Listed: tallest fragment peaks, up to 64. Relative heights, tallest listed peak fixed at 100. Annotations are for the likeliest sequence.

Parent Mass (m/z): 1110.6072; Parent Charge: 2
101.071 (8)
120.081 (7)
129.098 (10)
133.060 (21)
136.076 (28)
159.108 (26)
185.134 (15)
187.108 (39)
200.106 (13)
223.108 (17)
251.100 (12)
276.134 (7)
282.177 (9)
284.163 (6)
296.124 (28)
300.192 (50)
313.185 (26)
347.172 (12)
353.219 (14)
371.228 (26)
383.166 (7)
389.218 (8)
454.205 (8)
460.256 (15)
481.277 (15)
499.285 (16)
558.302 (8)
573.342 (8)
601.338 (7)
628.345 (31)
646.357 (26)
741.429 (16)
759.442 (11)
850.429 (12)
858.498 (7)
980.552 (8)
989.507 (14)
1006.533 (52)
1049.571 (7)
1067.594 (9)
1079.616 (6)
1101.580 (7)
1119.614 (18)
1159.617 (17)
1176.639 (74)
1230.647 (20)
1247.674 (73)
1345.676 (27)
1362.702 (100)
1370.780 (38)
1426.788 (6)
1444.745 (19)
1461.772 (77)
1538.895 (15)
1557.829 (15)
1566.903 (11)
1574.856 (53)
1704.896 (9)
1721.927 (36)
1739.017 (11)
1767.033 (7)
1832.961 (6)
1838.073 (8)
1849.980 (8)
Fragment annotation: y1 +N 133.060; y2 +Y 296.124; y8 850.429; y9 +R 1006.533; y10 +I 1119.614; y11 +G 1176.639; y12 +A 1247.674; y13 +D 1362.702; y14 +V 1461.772; y15 +L 1574.856; y16 +F 1721.927; y17 +Q 1849.980; b2 +SV 187.108; b3 +L 300.192; b4 +A 371.228; b5 +Q 499.285; b6 +F 646.357; b7 +L 759.442; b13 1370.780; b15 +PV 1566.903; b17 +SI 1767.033; y9-NH3 989.507; y11-NH3 1159.617; y12-NH3 1230.647; y13-NH3 1345.676; y14-NH3 1444.745; y15-NH3 1557.829; y16-NH3 1704.896; y17-NH3 1832.961; b4-H2O 353.219; b5-H2O 481.277; b6-H2O 628.345; b7-H2O 741.429; a17 1739.017; QF internal 276.134; PVS internal 284.163; LAQ internal 313.185; AQF internal 347.172; QFL internal 389.218; LAQF internal 460.256; Imm-Q 101.071; Imm-F 120.081; Imm-Y 136.076
Top hit: SVLAQFLVDAGIRPVSIASYN 99%
Modified residues: none | Chemical formula: C101H162N26O30 | Precursor mass error: +2.2 ppm | Intensity explained: 84% | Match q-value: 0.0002 | Observed mass: 2219.200 Da | Peptide ends: one end was not made by the enzyme

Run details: Protein cleavage by trypsin.